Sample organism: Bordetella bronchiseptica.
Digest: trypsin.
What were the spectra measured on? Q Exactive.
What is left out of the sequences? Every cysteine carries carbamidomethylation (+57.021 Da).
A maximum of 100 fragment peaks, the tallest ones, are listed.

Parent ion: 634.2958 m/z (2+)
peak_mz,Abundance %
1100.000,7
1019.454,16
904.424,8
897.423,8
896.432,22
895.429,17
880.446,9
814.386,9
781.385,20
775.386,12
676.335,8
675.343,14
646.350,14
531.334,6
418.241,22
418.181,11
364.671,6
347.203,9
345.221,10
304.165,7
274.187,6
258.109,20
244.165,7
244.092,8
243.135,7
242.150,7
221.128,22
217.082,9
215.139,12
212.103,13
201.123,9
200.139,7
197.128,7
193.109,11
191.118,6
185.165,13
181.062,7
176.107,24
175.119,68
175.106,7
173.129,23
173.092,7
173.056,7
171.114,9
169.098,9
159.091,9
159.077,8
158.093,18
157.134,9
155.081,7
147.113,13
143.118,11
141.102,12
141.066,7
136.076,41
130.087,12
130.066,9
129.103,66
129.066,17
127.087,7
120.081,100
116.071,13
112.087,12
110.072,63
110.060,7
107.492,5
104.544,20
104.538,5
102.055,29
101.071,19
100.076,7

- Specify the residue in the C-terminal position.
  The residue is arginine (R).

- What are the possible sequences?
  1. FTDEEATEAVR	high, 99%

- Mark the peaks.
  E immonium 102.055
R-17 immonium 112.087
F immonium 120.081
y1-17 158.093
y1 175.119
a2 221.128
y2 274.187
y3 345.221
y6 646.350
y7 775.386
y8 904.424
y9 1019.454

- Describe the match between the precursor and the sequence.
  From the calculated m/z, 634.2937, an error of +3.3 ppm follows.

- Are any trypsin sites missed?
  Zero.

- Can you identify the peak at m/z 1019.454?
  Peak m/z 1019.454 -> y9: the last 9 residues (DEEATEAVR), charge 1+.